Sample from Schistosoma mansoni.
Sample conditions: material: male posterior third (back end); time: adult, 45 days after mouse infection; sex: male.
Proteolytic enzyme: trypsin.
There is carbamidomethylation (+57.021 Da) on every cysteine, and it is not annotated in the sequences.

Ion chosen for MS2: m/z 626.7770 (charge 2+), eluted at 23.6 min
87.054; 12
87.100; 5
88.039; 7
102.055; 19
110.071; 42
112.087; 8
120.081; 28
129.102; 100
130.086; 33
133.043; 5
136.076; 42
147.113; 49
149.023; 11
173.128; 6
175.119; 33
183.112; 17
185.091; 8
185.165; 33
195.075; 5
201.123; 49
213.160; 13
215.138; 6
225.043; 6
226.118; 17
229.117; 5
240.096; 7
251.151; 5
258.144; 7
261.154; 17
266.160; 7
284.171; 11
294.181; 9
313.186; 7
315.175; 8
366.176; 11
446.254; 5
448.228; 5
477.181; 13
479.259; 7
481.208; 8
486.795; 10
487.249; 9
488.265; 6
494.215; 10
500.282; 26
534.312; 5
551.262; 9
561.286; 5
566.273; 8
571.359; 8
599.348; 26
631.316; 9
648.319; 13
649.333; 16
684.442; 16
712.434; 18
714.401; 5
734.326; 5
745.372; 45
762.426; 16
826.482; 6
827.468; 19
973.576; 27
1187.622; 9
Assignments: y1 175.119; y5 551.262; y3-H2O 315.175; a1 102.055; immonium N 87.054; immonium D 88.039; immonium R-NH3 112.087
Putative IDs: {"ETDENLAM(+15.99)ASR": "60%"}